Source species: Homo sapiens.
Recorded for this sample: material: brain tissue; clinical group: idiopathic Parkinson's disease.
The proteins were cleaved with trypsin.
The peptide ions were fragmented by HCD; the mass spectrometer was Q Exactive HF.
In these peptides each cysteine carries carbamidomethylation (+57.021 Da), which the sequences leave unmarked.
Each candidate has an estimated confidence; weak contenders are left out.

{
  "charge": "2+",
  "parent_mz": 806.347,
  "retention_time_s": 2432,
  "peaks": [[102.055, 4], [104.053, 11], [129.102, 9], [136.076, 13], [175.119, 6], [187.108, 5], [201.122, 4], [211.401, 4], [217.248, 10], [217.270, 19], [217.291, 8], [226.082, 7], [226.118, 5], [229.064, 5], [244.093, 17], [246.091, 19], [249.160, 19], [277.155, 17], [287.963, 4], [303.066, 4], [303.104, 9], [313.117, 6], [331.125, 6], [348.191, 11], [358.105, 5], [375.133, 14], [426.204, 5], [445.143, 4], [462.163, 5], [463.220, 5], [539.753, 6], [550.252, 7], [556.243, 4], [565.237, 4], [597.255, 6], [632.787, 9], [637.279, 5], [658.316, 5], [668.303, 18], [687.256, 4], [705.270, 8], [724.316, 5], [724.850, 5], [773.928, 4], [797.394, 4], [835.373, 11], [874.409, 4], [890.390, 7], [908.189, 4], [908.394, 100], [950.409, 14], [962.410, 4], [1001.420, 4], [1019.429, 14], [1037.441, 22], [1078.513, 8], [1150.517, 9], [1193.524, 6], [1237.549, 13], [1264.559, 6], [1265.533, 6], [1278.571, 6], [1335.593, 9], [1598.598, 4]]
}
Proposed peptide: MNESLEPSSSSGSN(deam)GK
Probability correct: 0.80
Neutral mass: 1610.679 Da
Ions assigned: y10 (908.394); y11 (1037.441); b2 (246.091); int(NE) (244.093); b3 (375.133); y11-H2O (1019.429); y13 (1237.549); immonium M (104.053); y1-H2O (129.102); y12 (1150.517); int(NE-H2O) (226.082); y6 (550.252); y10-H2O (890.390); int(NES) (331.125); b2-NH3 (229.064); b3-NH3 (358.105); y2-NH3 (187.108); y8 (724.316); y7 (637.279); b4 (462.163); y5 (463.220); immonium E (102.055); b4-NH3 (445.143); b6-NH3 (687.256); int(SL) (201.122)